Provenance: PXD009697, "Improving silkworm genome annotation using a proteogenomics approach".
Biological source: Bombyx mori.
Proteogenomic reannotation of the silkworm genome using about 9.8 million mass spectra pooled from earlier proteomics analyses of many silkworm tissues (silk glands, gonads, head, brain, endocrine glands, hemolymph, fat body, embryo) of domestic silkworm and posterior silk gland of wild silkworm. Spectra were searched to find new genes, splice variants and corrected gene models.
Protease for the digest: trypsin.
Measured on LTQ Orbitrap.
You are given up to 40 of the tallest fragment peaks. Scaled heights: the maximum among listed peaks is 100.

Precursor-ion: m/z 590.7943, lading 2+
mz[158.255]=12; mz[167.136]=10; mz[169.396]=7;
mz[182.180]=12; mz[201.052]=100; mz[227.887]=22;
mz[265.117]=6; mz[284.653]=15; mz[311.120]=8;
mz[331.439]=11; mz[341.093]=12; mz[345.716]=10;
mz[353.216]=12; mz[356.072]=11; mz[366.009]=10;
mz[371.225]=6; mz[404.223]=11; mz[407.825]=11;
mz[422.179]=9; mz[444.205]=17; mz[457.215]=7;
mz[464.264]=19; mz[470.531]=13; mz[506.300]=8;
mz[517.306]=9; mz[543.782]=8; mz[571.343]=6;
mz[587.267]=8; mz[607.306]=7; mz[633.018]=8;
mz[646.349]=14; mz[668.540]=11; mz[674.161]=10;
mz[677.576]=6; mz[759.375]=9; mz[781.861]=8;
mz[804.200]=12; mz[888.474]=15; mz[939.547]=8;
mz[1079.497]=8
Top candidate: YQ[Deamidated]ELQ[Deamidated]ITAGR
Confidence: 0.75
Observed mass: 1179.574 Da
What each peak is: 404.223 (y4); 517.306 (y5); 646.349 (y6); 888.474 (y8); 265.117 (a2)